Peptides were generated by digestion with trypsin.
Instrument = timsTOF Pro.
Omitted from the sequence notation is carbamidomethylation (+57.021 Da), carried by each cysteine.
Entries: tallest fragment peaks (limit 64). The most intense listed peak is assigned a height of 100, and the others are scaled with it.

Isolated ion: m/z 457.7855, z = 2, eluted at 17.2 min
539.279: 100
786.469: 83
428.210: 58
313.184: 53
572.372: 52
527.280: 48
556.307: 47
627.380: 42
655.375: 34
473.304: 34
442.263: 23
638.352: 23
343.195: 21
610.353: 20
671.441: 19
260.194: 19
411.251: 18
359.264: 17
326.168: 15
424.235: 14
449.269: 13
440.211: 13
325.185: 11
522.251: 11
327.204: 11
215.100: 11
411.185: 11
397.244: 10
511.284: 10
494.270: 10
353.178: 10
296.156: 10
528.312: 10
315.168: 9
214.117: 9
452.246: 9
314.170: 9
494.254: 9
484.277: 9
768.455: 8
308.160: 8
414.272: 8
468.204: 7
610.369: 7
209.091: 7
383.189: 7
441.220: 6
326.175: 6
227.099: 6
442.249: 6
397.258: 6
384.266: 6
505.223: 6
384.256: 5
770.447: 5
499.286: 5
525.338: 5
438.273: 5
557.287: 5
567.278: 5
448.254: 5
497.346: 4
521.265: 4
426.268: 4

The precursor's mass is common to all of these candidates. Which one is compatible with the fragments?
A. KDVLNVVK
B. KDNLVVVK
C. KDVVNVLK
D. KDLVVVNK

C, namely KDVVNVLK. Ion matches (b and y): 5 for A, 3 for B, 11 for C and 3 for D.

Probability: 0.99
Annotation:
  260.194 y2
  359.264 y3
  473.304 y4
  572.372 y5
  671.441 y6
  786.469 y7
  343.195 b3
  442.263 b4
  556.307 b5
  655.375 b6
  768.455 b7
  227.099 b2-NH3
  325.185 b3-H2O
  326.168 b3-NH3
  539.279 b5-NH3
  638.352 b6-NH3
  414.272 a4
  528.312 a5
  627.380 a6
  449.269 precursor-NH3^2
  214.117 internal VN
  215.100 internal DV
  313.184 internal VVN
  314.170 internal DVV
  426.268 internal VNVL
  428.210 internal DVVN